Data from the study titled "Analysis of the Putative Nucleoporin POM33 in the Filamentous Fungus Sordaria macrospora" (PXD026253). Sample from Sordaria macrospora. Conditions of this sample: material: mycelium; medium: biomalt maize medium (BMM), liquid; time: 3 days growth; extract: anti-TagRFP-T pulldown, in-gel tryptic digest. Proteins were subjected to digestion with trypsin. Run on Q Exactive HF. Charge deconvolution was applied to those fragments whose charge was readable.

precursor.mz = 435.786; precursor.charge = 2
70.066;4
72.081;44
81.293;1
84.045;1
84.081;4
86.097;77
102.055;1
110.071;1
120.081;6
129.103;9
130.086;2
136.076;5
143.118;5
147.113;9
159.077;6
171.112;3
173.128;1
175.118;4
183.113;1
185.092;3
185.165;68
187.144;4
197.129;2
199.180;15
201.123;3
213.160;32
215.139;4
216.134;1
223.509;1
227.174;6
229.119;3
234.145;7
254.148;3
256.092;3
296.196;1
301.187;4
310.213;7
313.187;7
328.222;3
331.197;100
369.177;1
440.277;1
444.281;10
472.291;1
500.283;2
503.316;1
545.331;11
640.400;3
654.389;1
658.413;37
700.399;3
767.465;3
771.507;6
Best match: VLLTIPSK
How sure: high
Modified residues: none
Calculated monoisotopic mass: 869.5586 Da
Intensity explained: 86%
Bond coverage: 6 of 7
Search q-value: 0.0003
From protein: Ysc84 actin-binding domain-containing protein (SMACR_08560, A0A8S9A4L9)
Taxon: Sordaria macrospora
Measured neutral mass: 869.557 Da
Labelled peaks:
| m/z | ion |
|---|---|
| 147.113 | y1 |
| 234.145 | y2 |
| 331.197 | y3 |
| 444.281 | y4 |
| 545.331 | y5 |
| 658.413 | y6 |
| 213.160 | b2 |
| 129.103 | y1-H2O |
| 130.086 | y1-NH3 |
| 216.134 | y2-H2O |
| 313.187 | y3-H2O |
| 640.400 | y6-H2O |
| 185.165 | a2 |
| 185.092 | internal PS |
| 187.144 | internal LT-CO |
| 197.129 | internal LT-H2O |
| 199.180 | internal LL-CO |
| 215.139 | internal LT |
| 227.174 | internal LL |
| 310.213 | internal LLT-H2O |
| 328.222 | internal LLT |
| 70.066 | immonium P |
| 72.081 | immonium V |
| 84.081 | immonium K-NH3 |
| 86.097 | immonium L/I |